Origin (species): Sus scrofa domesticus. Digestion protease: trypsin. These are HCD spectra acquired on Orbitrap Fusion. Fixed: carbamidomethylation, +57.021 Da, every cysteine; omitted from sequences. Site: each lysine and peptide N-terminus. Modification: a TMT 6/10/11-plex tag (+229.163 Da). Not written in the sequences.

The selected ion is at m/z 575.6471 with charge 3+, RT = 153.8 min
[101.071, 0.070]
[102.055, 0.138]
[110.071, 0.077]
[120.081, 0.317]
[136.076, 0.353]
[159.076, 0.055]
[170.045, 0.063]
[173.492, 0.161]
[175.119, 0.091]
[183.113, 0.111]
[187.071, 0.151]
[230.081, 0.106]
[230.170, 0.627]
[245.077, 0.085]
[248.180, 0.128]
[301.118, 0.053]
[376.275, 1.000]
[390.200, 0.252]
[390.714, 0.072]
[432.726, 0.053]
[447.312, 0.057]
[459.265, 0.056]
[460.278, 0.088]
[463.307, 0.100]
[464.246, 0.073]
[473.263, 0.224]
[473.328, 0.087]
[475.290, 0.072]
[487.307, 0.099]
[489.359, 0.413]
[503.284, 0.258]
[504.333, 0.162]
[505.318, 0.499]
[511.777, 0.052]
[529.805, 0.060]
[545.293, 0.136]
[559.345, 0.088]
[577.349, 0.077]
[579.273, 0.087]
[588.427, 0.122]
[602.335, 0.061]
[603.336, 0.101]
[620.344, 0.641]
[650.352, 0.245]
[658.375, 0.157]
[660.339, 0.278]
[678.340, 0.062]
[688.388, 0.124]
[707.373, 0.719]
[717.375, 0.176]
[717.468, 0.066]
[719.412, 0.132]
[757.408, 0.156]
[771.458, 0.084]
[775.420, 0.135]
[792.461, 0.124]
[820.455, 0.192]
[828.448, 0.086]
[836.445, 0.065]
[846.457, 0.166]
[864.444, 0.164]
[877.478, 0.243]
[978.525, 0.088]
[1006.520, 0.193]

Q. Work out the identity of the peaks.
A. 376.275 is y1 +K, 505.318 is y2 +E, 620.344 is y3 +D, 719.412 is y4 +V, 390.200 is b1 +C, 503.284 is b2 +L, 650.352 is b3 +F, 707.373 is b4 +G, 820.455 is b5 +L, 877.478 is b6 +G, 1006.520 is b7 +E, 487.307 is y2-H2O, 602.335 is y3-H2O, 475.290 is a2, 792.461 is a5, 978.525 is a7, 159.076 is int GE-CO, 187.071 is int GE, 245.077 is int DE, 102.055 is imm(E), 120.081 is imm(F), 230.170 is tag ion

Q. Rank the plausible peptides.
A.
1. CLFGLGEVDEK: high, 99%
Apparently also in the isolation window: MVVESAYEVIK, charge 3, m/z 576.00; its peaks: 460.278 is b2, 489.359 is y2, 559.345 is b3, 588.427 is y3, 688.388 is b4, 717.468 is y4, 775.420 is b5, 846.457 is b6